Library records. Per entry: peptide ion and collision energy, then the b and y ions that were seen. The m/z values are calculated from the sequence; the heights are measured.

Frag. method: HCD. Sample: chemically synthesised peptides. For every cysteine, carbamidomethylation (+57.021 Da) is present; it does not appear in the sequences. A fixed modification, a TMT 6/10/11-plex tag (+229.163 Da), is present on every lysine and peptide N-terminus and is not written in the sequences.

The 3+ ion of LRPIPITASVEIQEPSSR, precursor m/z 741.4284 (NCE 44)
175.1190	42	y1
223.6215	2	y4(2+)
250.1813	18	b2(2+)
262.1510	8	y2
298.7077	10	b3(2+)
343.2543	22	b1
349.1830	7	y3
355.2498	17	b4(2+)
403.7761	49	b5(2+)
446.2358	100	y4
460.3181	22	b6(2+)
499.3554	15	b2
510.8420	38	b7(2+)
546.3605	23	b8(2+)
575.2784	13	y5
589.8766	28	b9(2+)
596.4081	4	b3
639.4108	3	b10(2+)
703.3369	21	y6
703.9321	6	b11(2+)
709.4922	15	b4
806.5450	5	b5
816.4210	23	y7
919.6290	7	b6
945.4636	17	y8
1020.6767	8	b7
1044.5320	7	y9
1091.7139	5	b8
1131.5641	14	y10
1178.7458	10	b9
1202.6012	9	y11
1303.6488	6	y12
1406.8568	7	b11
1513.7856	4	y14

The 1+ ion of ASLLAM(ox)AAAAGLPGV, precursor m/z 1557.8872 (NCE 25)
272.1605	2	y3
301.2073	1	b1
501.3234	2	b3
614.4075	7	b4
685.4446	7	b5
832.4800	7	b6
903.5171	10	b7
974.5542	19	b8
1045.5913	25	b9
1116.6284	32	b10
1173.6499	28	b11
1286.7340	100	b12
1440.8082	2	b14

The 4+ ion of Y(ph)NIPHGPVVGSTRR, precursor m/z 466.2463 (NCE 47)
175.1190	47	y1
288.6642	2	y5(2+)
331.2201	1	y2
338.1985	5	y6(2+)
355.8686	2	y10(3+)
387.7327	2	y7(2+)
436.2591	10	y8(2+)
464.7698	16	y9(2+)
467.7229	4	b5(2+)
473.1999	32	b1
496.2336	3	b6(2+)
519.2997	7	y4
533.2993	4	y10(2+)
576.3212	6	y5
587.2428	100	b2
672.3392	33	b10(2+)
675.3896	5	y6
700.3268	26	b3
774.4581	2	y7
928.5323	1	y9

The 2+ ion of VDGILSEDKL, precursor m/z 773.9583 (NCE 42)
329.2386	45	b1
444.2656	100	b2
489.3598	97	y2
501.2870	71	b3
604.3867	20	y3
614.3711	64	b4
708.4109	4	b9(2+)
727.4551	27	b5
733.4293	13	y4
814.4872	12	b6
820.4614	30	y5
933.5454	21	y6
943.5298	9	b7
1058.5568	25	b8
1103.6510	18	y8
1218.6779	11	y9

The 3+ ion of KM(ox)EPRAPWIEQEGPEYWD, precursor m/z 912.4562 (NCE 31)
294.2177	1	b1(2+)
320.1241	76	y2
432.2567	18	b3(2+)
483.1874	15	y3
558.8336	7	b5(2+)
587.4281	9	b1
594.3522	6	b6(2+)
642.8785	1	b7(2+)
709.2828	12	y5
735.9182	21	b8(2+)
766.3043	7	y6
792.4603	31	b9(2+)
856.9816	55	b10(2+)
863.5061	16	b3
921.0109	39	b11(2+)
985.5321	66	b12(2+)
1014.0428	82	b13(2+)
1127.0906	100	b15(2+)
1208.6222	37	b16(2+)

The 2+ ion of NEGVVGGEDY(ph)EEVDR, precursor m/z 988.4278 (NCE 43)
175.1190	100	y1
290.1459	15	y2
344.2131	41	b1
389.2143	19	y3
473.2557	37	b2
518.2569	19	y4
530.2772	65	b3
629.3456	58	b4
647.2995	5	y5
728.4140	29	b5
785.4355	10	b6
842.4570	7	b7
890.3292	20	y6
971.4995	6	b8
1005.3561	5	y7
1086.5265	15	b9
1191.4202	4	y9
1248.4417	8	y10
1347.5100	5	y11
1503.5999	3	y13

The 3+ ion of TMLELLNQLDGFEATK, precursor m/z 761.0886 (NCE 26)
376.2757	48	y1
477.3234	73	y2
548.3605	94	y3
575.3424	9	b3
677.4031	100	y4
704.3850	38	b4
817.4691	85	b5
824.4716	18	y5
881.4930	44	y6
930.5532	98	b6
996.5200	72	y7
1044.5961	29	b7
1109.6040	20	y8
1172.6547	25	b8
1285.7388	16	b9
1400.7656	12	b10
1457.7871	11	b11